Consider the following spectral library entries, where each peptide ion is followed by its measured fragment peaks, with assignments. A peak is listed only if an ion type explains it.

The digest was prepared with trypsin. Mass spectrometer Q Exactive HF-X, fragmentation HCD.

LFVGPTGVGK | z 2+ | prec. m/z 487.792
[120.083, 79.1] F immonium, [129.104, 26.6] y1-H2O, [130.088, 12.8] y1-NH3
[147.115, 22.5] y1, [155.084, 7.6] int(GP), [157.099, 10.3] int(VG)
[204.137, 8.1] y2, [233.168, 100.0] a2, [261.163, 56.6] b2
[279.669, 7.1] y6^2, [360.230, 11.4] b3, [412.225, 11.5] int(PTGVG)
[558.332, 20.3] y6, [615.354, 66.9] b6, [714.424, 71.3] y8
[861.490, 11.8] y9
P(correct): 0.99

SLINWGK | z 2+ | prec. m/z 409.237
[129.104, 7.9] y1-H2O, [130.088, 3.4] y1-NH3, [147.115, 8.5] y1
[159.094, 5.8] W immonium, [173.131, 100.0] a2, [199.183, 18.7] int(LI-CO)
[201.126, 18.9] b2, [204.137, 10.3] y2, [227.179, 5.4] int(LI)
[228.137, 8.0] int(IN), [273.138, 3.2] int(NW-CO), [301.133, 3.5] int(NW)
[390.218, 21.6] y3, [414.219, 2.7] int(INW), [487.236, 4.6] y4-NH3
[504.262, 21.9] y4, [600.325, 2.3] y5-NH3, [617.348, 47.3] y5
[730.433, 2.0] y6
P(correct): 0.99

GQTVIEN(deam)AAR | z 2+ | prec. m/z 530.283
[112.088, 4.5] R-NH3 immonium, [157.110, 2.6] y1-H2O, [158.094, 9.1] a2
[169.063, 2.8] b2-NH3, [175.121, 100.0] y1, [186.091, 4.5] b2
[269.127, 3.3] b3-H2O, [287.138, 2.6] b3, [317.196, 5.3] y3
[386.210, 3.0] b4, [432.225, 4.1] y4, [561.271, 5.6] y5
[674.354, 8.0] y6, [773.425, 3.7] y7, [874.476, 4.2] y8
P(correct): 0.98